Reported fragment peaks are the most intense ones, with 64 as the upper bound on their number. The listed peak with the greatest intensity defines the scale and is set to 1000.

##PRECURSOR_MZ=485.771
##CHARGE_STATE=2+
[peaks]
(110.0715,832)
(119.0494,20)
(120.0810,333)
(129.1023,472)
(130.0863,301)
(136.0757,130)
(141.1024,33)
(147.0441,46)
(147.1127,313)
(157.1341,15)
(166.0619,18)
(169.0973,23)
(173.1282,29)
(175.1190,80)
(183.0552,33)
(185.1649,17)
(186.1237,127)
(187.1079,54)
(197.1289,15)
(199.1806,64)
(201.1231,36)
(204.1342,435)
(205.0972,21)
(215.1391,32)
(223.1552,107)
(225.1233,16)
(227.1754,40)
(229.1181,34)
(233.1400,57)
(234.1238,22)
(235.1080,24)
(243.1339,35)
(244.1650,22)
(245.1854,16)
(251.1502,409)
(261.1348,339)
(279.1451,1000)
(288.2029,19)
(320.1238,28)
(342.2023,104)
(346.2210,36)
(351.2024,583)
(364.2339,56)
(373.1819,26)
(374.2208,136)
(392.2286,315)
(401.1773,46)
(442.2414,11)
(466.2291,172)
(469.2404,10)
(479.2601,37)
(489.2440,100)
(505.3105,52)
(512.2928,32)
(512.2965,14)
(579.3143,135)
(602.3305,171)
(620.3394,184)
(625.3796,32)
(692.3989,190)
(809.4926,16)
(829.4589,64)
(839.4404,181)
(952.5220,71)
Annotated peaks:
147.1127 y1
204.1342 y2
351.2024 y3
466.2291 y4
579.3143 y5
692.3989 y6
829.4589 y7
279.1451 b2
392.2286 b3
505.3105 b4
620.3394 b5
129.1023 y1-H2O
130.0863 y1-NH3
186.1237 y2-H2O
187.1079 y2-NH3
261.1348 b2-H2O
374.2208 b3-H2O
602.3305 b5-H2O
251.1502 a2
364.2339 a3
199.1806 internal-LI-CO
201.1231 internal-ID-CO
205.0972 internal-FG
227.1754 internal-LI
229.1181 internal-ID
320.1238 internal-DFG
342.2023 internal-LID
479.2601 internal-HLID
110.0715 immonium H
120.0810 immonium F
Proposed peptide: (fo)-LHLIDFGK (very likely, 90%)
PTMs: formylation on the N-terminus
Bond coverage: 7 of 7
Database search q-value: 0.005
Organism: Spodoptera frugiperda
Neutral mass: 969.527 Da
Order taken from the database: none

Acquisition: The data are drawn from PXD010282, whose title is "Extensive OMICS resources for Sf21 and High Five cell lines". Species listed for the study: Spodoptera frugiperda and Trichoplusia ni. Sample conditions: strain: Sf21; material: cells; extract: tryptic peptides, high pH reversed-phase prefractionated; method: MaxQuant Andromeda peak list, HCD FTMS. The protease here was trypsin. Charge deconvolution was applied to those fragments whose charge was readable.